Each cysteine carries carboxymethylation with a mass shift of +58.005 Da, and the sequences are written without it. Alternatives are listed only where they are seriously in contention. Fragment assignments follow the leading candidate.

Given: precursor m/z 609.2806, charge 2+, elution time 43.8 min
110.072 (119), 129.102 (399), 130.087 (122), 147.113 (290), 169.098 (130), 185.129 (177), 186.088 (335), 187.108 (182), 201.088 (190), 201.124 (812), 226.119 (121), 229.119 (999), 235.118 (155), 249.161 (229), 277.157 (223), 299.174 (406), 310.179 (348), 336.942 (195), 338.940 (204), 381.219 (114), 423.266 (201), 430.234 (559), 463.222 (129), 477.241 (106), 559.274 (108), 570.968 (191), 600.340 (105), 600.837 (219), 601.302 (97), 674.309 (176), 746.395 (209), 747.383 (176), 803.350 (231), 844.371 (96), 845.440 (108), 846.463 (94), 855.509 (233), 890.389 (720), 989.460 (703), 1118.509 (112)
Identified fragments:
y1	147.113
y4	430.234
y5	559.274
y6	674.309
y7	803.350
y8	890.389
y9	989.460
y10	1118.509
b2	229.119
y1-H2O	129.102
y1-NH3	130.087
b3-H2O	310.179
a2	201.124
int(PA)	169.098
int(VS)	187.108
Call: VEVSEDEPAS[Formyl]K (probable)
PTMs: formylation on S10 | Chemical formula: C50H80N12O23 | Calculated mass: 1216.5459 Da | Error: +0.6 ppm | Explained intensity: 57% | Bonds covered: 8 of 10 | Protein match: Surfeit locus protein 6 (SURF6, O75683) | Observed mass: 1216.547 Da

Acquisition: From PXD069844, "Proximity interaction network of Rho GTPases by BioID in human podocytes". Taxon: Homo sapiens. Sample details: material: immortalized podocytes, streptavidin pulldown; treatment: BioID bait Rac1; genotype: nucleotide-free mutant. Proteins were proteolysed with trypsin. The mass spectrometer used for acquisition was Orbitrap Fusion.